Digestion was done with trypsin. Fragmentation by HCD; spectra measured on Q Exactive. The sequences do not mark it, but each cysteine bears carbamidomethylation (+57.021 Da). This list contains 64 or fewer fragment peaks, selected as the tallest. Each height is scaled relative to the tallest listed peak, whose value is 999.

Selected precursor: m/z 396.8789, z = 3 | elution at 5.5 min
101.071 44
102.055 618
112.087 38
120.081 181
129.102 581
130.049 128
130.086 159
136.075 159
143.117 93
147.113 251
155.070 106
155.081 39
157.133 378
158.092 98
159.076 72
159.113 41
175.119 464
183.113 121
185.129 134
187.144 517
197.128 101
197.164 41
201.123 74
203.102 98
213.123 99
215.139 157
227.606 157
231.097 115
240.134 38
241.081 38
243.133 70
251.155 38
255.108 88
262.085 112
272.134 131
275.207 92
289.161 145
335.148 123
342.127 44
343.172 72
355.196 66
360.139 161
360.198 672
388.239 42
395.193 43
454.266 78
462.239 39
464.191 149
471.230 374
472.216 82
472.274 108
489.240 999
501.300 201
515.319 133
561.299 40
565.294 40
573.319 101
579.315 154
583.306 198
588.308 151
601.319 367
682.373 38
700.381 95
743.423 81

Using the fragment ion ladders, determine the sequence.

Neutral precursor mass: 1187.615 Da, from m/z 396.8789 at charge 3+.

We read the y series from the C-terminus, starting from water plus a proton (19.018):
y1 175.119: +156.101 = R
y2 289.161: +114.042 = N
y3 360.198: +71.037 = A
y4 489.240: +129.042 = E
y5 588.308: +99.068 = V
Subtract the last y ion from the whole peptide (MH+): 600.31 = a gap, left open

In the b series, reading runs from the N-terminus and begins at a proton (1.007):
b? 472.274: +471.267 = a gap, left open
b? 601.319: +129.045 = E
b? 700.381: +99.062 = V

These steps get as far as [471.267 Da]EVEANR, leaving the gaps open.

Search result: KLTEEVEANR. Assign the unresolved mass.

471.267 Da is KLTE, whose residues add up to 471.269.
Its calculated mass is 1187.615 Da, and the precursor gives 1187.615.

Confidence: almost certain
Peaks accounted for: 102.055 imm(E), 112.087 imm(R-NH3), 158.092 y1-NH3, 175.119 y1, 272.134 y2-NH3, 289.161 y2, 342.127 internal TEE-H2O, 343.172 y3-NH3, 360.139 internal TEE, 360.198 y3, 454.266 b4-H2O, 471.230 y4-H2O, 472.216 y4-NH3, 472.274 b4, 489.240 y4, 573.319 a5, 583.306 b5-H2O, 588.308 y5, 601.319 b5, 682.373 b6-H2O, 700.381 b6